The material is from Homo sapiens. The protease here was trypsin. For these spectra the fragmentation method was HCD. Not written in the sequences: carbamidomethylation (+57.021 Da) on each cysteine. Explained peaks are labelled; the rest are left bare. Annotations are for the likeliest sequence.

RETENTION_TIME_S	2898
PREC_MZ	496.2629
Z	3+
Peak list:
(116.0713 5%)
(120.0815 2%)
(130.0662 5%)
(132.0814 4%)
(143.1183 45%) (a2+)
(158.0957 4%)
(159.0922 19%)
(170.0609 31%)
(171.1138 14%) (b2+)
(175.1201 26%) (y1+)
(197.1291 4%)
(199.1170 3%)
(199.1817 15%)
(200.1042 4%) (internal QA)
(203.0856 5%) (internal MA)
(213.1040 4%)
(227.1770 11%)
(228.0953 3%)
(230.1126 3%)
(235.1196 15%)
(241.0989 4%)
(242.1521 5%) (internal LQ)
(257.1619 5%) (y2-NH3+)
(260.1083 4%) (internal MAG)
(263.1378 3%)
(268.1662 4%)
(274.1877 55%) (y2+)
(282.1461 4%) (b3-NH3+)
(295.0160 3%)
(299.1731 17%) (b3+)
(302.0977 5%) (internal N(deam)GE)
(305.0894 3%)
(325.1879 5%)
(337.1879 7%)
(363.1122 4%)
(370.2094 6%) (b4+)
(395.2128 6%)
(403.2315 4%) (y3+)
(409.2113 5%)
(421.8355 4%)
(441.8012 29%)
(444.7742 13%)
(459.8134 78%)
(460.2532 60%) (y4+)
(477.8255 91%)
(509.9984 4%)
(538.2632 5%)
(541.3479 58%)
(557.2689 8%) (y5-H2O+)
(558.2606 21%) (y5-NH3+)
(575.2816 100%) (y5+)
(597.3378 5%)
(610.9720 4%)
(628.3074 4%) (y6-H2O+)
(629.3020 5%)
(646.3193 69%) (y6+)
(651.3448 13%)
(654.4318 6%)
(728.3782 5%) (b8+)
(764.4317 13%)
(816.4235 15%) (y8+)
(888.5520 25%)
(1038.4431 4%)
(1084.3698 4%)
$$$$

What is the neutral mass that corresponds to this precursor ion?
The m/z less the proton mass (1.00728), all multiplied by 3, is 1485.767 Da.

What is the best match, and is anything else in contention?
GLQAVMAGLAN(deam)GEVR 99%